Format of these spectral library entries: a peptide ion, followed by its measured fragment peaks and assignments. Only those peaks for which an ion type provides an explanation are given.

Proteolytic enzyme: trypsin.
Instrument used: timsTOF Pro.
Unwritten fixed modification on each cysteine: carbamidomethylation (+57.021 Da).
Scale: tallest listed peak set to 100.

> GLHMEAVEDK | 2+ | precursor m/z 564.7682
251.149 15 int(LH)
262.145 11 y2+
269.106 15 int(HM)
290.158 11 b3-H2O+
300.151 15 int(EAV)
308.176 12 b3+
344.144 10 int(VED)
373.170 71 y3-H2O+
391.178 12 y3+
431.191 12 int(MEAV)
439.208 13 b4+
490.246 14 y4+
561.285 31 y5+
568.252 100 b5+
639.289 91 b6+
672.308 15 y6-H2O+
821.374 51 y7+
958.419 70 y8+
Estimated probability: 99%

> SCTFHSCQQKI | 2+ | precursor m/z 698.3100
349.120 26 b3+
565.767 45 y9-H2O++
632.756 61 b10++
633.249 88 b5+
720.281 42 b6+
763.368 29 y6+
862.309 33 b7-H2O+
900.432 82 y7+
1008.369 100 b8+
1136.432 75 b9+
Estimated probability: 99%

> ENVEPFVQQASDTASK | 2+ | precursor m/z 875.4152
244.090 5 b2+
325.150 9 b3-H2O+
343.158 10 b3+
454.188 3 b4-H2O+
472.198 5 b4+
472.254 5 int(PFVQ)
521.251 3 y5+
608.282 9 y6+
679.323 13 y7+
716.328 5 b6+
753.879 4 y14++
789.368 5 y8-H2O+
807.373 11 y8+
815.384 13 b7+
935.442 14 y9+
1034.511 14 y10+
1071.515 4 b9+
1278.627 100 y12+
1407.672 14 y13+
Estimated probability: 99%